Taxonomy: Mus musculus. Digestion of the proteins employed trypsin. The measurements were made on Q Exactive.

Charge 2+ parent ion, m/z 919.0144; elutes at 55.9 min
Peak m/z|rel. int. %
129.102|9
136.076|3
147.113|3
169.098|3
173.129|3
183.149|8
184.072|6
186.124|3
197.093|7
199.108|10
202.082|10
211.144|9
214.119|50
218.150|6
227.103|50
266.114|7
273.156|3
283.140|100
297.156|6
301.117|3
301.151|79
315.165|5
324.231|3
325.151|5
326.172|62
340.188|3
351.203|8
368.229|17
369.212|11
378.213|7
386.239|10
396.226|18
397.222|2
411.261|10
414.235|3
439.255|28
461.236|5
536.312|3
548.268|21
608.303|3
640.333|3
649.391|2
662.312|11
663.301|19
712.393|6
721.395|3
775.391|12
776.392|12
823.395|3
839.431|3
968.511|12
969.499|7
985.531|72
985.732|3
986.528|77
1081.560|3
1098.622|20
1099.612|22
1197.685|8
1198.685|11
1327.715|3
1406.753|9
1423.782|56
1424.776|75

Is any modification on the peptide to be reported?
No reportable modification.

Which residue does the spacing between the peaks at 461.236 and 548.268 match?
Measured gap 87.032 versus residue mass 87.032: a match to serine (S).

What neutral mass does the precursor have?
It comes to 1836.014 Da, via (m/z − 1.00728) × 2.

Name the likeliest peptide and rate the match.
#1 VNSLPEVLPILNSNEAK - 0.99

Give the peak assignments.
ion	m/z
y1	147.11
y2	218.15
y4	461.24
y5	548.27
y6	662.31
y7	775.39
y9	985.53
y10	1098.62
y11	1197.69
y13	1423.78
y13²⁺	712.39
b2	214.12
b3	301.15
b4	414.24
b6	640.33
y1-H2O	129.10
y9-NH3	968.51
y13-NH3	1406.75
b2-NH3	197.09
b3-H2O	283.14
b4-H2O	396.23
b7-H2O	721.40
a2	186.12
a3	273.16
a4	386.24
internal-LP-CO	183.15
internal-NS-H2O	184.07
internal-PE-CO	199.11
internal-NS	202.08
internal-LP	211.14
internal-PE	227.10
internal-NSL-H2O	297.16
internal-NSL	315.17
internal-LPI	324.23
internal-PEV	326.17
internal-LPE	340.19
internal-LPEV	439.26
internal-PEVLP	536.31
internal-PEVLPI	649.39
y9 M+1	986.53
y11 M+1	1198.69
y13 M+1	1424.78

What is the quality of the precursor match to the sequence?
Referenced to the computed m/z of 919.0069, the error is +8.1 ppm.